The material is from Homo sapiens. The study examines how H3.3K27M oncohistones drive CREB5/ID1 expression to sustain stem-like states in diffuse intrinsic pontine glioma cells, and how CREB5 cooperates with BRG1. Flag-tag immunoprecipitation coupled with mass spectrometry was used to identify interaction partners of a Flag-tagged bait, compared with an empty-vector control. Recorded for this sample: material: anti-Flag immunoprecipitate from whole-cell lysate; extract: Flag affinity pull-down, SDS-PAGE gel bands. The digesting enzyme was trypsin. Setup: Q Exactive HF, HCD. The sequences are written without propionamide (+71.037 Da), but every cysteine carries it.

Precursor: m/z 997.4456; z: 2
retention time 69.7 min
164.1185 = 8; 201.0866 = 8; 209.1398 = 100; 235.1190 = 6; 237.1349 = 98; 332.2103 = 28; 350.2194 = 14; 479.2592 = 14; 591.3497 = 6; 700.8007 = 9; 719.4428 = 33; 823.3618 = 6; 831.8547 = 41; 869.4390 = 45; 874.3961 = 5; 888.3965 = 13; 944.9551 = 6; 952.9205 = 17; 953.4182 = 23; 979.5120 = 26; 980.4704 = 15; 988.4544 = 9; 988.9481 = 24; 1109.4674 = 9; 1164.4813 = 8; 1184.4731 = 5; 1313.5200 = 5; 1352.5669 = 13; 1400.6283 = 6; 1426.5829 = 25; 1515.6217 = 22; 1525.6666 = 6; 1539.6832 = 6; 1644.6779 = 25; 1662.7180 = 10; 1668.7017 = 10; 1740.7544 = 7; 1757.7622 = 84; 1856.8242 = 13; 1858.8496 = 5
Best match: HVLEYNEERDDFDLEA - secure, 99%
PTMs: none
Molecular formula: C86H124N22O33
Share of listed intensity explained: 72%
Bonds covered: 10 of 15
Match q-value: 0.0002
Protein: U3 small nucleolar ribonucleoprotein protein IMP3 (IMP3, Q9NV31)
Species: Homo sapiens
Measured neutral mass: 1992.877 Da
Fragment assignments: 1109.4674: y9; 1352.5669: y11 +NE; 1515.6217: y12 +Y; 1644.6779: y13 +E; 1757.7622: y14 +L; 1856.8242: y15 +V; 237.1349: b2 +HV; 350.2194: b3 +L; 479.2592: b4 +E; 1400.6283: b11; 700.8007: b11(2+); 1662.7180: b13 +FD; 831.8547: b13(2+); 888.3965: b14(2+) +L; 952.9205: b15(2+) +E; 201.0866: y2-18; 1740.7544: y14-17; 332.2103: b3-18; 209.1398: a2; 988.4544: p-18(2+); 988.9481: p-17(2+); 953.4182: b15(2+) 13C